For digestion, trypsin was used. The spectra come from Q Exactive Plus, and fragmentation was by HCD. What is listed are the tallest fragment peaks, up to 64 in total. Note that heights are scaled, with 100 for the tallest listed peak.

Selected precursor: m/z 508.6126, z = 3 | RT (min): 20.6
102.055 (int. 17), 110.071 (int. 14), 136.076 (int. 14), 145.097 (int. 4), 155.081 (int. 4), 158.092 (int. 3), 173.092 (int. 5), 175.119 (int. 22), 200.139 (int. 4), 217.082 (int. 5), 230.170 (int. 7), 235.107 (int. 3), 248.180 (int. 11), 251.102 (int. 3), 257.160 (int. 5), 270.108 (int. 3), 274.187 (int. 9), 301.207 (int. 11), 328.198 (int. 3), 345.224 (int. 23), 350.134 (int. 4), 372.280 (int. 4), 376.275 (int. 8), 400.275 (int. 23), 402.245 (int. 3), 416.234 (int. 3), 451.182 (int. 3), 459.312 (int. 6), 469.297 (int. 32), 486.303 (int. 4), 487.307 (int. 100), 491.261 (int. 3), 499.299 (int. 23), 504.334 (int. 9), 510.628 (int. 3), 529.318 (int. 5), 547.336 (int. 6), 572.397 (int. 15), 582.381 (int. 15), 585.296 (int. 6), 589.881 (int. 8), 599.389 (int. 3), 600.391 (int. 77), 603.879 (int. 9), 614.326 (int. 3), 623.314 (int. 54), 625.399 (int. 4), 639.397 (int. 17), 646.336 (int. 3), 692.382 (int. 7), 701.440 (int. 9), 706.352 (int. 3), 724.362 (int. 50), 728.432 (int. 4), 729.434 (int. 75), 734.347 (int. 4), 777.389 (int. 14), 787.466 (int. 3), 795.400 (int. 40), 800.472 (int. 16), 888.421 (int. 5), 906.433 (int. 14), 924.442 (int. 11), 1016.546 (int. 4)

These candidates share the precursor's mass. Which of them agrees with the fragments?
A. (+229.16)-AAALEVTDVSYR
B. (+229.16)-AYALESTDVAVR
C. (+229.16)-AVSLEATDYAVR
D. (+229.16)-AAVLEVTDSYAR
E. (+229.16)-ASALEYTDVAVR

Candidate C.

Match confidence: 99%
Peak annotations: 175.119 -> y1; 274.187 -> y2; 345.224 -> y3; 623.314 -> y5; 724.362 -> y6; 795.400 -> y7; 924.442 -> y8; 301.207 -> b1; 400.275 -> b2; 487.307 -> b3; 600.391 -> b4; 729.434 -> b5; 800.472 -> b6; 1016.546 -> b8; 158.092 -> y1-NH3; 257.160 -> y2-NH3; 328.198 -> y3-NH3; 491.261 -> y4-NH3; 706.352 -> y6-H2O; 777.389 -> y7-H2O; 906.433 -> y8-H2O; 469.297 -> b3-H2O; 582.381 -> b4-H2O; 372.280 -> a2; 459.312 -> a3; 572.397 -> a4; 701.440 -> a5; 145.097 -> int AT-CO; 155.081 -> int AT-H2O; 173.092 -> int AT; 217.082 -> int TD; 235.107 -> int YA; 350.134 -> int DYA; 451.182 -> int ATDY; 102.055 -> imm E; 136.076 -> imm Y; 230.170 -> intact tag